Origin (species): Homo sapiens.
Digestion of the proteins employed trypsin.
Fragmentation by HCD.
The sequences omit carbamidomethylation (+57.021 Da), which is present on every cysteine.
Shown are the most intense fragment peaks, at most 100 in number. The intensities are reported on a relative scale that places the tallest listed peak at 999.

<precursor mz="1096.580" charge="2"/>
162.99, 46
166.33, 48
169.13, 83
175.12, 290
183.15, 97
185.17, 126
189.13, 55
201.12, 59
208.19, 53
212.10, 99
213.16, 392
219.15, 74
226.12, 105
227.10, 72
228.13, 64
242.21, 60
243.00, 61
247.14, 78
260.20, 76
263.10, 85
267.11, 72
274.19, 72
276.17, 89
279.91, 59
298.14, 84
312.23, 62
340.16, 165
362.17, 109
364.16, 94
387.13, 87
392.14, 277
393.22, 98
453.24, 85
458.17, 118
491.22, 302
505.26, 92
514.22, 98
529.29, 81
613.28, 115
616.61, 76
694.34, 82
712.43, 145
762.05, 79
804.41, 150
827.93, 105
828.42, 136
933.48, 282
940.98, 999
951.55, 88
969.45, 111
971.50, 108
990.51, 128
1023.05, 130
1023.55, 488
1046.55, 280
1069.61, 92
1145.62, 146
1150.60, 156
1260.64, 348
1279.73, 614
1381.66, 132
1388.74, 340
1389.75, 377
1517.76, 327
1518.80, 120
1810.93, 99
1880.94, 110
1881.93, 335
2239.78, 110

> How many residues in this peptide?
18 residues in total.

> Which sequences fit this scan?
VLVPEHEKDVLEWIACVR - 0.99

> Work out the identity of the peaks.
940.98 y(15)^2; 213.16 b(2); 1389.75 b(12) iso1; 1260.64 y(10); 1388.74 b(12); 1517.76 y(12); 175.12 y(1); 933.48 y(7); 1046.55 y(8); 804.41 b(7); 1145.62 y(9); 990.51 y(16)^2; 185.17 a(2); 1880.94 y(15); 827.93 y(13)^2; 505.26 y(4); 274.19 y(2); 312.23 b(3)

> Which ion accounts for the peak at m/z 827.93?
The signal at m/z 827.93 corresponds to y(13)^2, namely the last 13 residues (HEKDVLEWIACVR), charge 2+.

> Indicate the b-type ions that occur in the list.
b2, b3, b7 and b12.